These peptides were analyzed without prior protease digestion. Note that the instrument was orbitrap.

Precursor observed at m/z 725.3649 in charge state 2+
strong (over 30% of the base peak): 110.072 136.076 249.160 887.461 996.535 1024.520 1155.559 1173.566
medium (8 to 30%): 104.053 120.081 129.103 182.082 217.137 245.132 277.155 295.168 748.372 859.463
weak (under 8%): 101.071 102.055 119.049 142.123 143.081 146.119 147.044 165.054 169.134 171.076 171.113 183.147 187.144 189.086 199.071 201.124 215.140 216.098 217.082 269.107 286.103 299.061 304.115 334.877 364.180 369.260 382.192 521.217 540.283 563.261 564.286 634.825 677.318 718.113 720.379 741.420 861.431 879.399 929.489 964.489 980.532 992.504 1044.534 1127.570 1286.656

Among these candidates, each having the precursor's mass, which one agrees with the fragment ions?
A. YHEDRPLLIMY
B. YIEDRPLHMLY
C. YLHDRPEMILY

YIEDRPLHMLY, choice B.

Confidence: 99%
Annotation:
m/z 182.082: y1
m/z 295.168: y2
m/z 563.261: y4
m/z 929.489: y7
m/z 1044.534: y8
m/z 1173.566: y9
m/z 1286.656: y10
m/z 277.155: b2
m/z 521.217: b4
m/z 677.318: b5
m/z 887.461: b7
m/z 1024.520: b8
m/z 1155.559: b9
m/z 634.825: b10^2+
m/z 249.160: a2
m/z 859.463: a7
m/z 1127.570: a9
m/z 217.137: int ML-28
m/z 245.132: int ML
m/z 269.107: int HM
m/z 382.192: int LHM
m/z 102.055: immonium E
m/z 104.053: immonium M
m/z 110.072: immonium H
m/z 136.076: immonium Y